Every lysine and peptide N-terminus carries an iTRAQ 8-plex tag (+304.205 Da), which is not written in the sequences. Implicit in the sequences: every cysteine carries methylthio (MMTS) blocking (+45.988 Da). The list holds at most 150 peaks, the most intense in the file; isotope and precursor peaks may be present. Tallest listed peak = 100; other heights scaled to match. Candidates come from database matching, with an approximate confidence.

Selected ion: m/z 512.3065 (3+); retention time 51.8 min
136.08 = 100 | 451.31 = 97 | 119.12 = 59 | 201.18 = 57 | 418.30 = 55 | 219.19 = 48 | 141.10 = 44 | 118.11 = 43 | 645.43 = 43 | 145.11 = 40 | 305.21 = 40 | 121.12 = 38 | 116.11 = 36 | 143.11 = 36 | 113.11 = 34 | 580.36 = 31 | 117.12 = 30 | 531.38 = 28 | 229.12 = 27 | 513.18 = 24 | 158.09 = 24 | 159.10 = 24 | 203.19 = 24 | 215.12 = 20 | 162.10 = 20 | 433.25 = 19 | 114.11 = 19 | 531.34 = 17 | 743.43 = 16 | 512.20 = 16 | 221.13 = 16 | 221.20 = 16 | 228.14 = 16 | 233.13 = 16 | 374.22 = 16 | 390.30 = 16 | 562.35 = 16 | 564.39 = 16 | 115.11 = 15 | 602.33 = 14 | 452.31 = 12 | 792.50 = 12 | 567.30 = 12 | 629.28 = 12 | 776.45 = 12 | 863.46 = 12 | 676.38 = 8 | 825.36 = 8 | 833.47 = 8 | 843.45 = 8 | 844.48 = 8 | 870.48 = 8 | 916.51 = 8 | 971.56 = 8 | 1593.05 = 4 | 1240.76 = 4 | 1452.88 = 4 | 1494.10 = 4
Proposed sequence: LLNFYEK 99%
Elemental formula: C59[13C]14H115N15[15N]2O18 | Precursor error: -2.6 ppm | Intensity explained: 46% | Residues the ladder does not order: none
Fragment assignments: 451.31 y1 +K, 580.36 y2 +E, 743.43 y3 +Y, 418.30 b1 +L, 531.38 b2 +L, 645.43 b3 +N, 792.50 b4 +F, 562.35 y2-H2O, 390.30 a1, 136.08 imm. Y, 113.11 reporter, 114.11 reporter, 115.11 reporter, 116.11 reporter, 117.12 reporter, 118.11 reporter, 119.12 reporter

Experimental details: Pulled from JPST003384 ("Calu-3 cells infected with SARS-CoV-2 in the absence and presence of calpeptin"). Sample origin: Homo sapiens. Sample details: strain: Calu-3; material: cells. Protease for the digest: trypsin. Instrument for these spectra: TripleTOF 5600.